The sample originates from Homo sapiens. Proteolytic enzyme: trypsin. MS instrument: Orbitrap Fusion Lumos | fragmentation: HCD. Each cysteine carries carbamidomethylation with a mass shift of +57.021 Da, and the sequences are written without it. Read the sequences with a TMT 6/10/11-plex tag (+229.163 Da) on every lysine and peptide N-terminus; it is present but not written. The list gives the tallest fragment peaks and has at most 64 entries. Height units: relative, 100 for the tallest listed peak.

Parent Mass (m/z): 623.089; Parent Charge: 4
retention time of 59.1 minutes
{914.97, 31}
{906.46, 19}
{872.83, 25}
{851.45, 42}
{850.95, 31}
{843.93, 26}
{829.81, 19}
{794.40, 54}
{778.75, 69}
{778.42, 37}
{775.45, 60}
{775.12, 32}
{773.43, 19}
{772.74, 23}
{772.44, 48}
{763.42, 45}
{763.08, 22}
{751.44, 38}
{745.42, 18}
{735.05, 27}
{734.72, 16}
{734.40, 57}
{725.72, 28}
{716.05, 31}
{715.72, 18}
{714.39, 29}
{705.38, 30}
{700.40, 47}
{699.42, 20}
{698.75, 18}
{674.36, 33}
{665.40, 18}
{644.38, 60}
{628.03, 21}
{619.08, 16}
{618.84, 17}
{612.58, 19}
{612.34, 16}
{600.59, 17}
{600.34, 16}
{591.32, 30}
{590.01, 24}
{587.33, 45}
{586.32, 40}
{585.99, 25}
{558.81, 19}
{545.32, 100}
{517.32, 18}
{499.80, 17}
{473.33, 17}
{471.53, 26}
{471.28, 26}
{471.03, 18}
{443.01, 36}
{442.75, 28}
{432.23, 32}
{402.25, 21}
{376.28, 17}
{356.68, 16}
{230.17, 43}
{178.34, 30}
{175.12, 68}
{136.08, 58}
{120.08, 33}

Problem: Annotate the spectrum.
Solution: 545.32: b3 | 175.12: y1 | 644.38: b4 | 734.40: y6 | 794.40: y13-17^2 | 772.44: b5 | 230.17: whole tag | 851.45: y14-17^2+i | 586.32: b13^3+i | 120.08: F immonium | 432.23: b2 | 850.95: y14-17^2 | 914.97: y15-17^2 | 716.05: y18^3+i | 714.39: y12-17^2 | 735.05: b17^3+i | 585.99: b13^3 | 558.81: y9^2 | 715.72: y18^3 | 517.32: a3 | 618.84: prec-17^4 | 619.08: prec-17^4+i | 734.72: b17^3

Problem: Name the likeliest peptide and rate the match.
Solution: DSIVQLCTARPERPMAFLR
Match probability: 0.99